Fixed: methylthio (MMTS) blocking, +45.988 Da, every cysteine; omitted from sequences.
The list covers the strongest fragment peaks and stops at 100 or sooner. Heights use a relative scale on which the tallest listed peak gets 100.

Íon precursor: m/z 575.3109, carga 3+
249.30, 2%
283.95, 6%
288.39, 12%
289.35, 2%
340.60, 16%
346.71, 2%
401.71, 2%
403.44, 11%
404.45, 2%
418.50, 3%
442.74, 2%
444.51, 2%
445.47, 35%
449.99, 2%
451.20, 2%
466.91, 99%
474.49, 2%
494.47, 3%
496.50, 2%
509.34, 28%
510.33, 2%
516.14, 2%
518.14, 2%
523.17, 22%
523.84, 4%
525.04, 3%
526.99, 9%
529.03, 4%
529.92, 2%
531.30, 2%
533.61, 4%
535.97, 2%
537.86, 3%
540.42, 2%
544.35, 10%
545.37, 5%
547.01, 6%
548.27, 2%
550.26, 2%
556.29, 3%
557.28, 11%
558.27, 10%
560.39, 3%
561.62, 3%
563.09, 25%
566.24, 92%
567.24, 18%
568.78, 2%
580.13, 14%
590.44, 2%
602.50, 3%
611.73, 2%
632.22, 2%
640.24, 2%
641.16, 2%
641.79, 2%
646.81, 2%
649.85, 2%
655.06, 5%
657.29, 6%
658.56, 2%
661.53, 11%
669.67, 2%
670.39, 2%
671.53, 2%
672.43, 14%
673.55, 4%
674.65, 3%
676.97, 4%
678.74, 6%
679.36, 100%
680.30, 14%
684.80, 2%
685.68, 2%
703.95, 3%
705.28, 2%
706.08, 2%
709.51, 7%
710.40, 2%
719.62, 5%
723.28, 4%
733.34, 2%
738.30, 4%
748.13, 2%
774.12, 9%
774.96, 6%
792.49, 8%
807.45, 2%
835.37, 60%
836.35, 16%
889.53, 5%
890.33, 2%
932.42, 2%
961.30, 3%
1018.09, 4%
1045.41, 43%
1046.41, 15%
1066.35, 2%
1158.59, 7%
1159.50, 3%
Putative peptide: LPWFQYPIIYDIR (confident, 99%)
Error: -1.4 ppm; Share of listed intensity explained: 70%; Backbone bonds with an ion: 8 of 12; From protein: Prohibitin (BEMITA_LOCUS10807, A0A9P0CEE9); Position in protein: 70-82; Species: Bemisia tabaci; Order taken from the database: L1-F4, I12-R13
Annotation: y2 288.39, y3 403.44, y4 566.24, y5 679.36, y5^2 340.60, y6 792.49, y7 889.53, y7^2 445.47, y8^2 526.99, b4 544.35, b5 672.43, b6 835.37, b7^2 466.91, b8 1045.41, b8^2 523.17, b9 1158.59, b9^2 580.13, b10^2 661.53, y3 13C 404.45, y4 13C 567.24, b5 13C 673.55, y5 13C 680.30, b6 13C 836.35, y7 13C 890.33, b8 13C 1046.41, b9 13C 1159.50

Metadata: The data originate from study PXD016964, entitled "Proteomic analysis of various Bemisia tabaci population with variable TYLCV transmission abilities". The sample material stems from Bemisia tabaci. Conditions of this sample: material: whole adult insects; medium: cotton seedlings. Proteins were cut into peptides with trypsin. MS instrument: LTQ Orbitrap Velos. The fragment scans are low resolution (about ±0.5 m/z).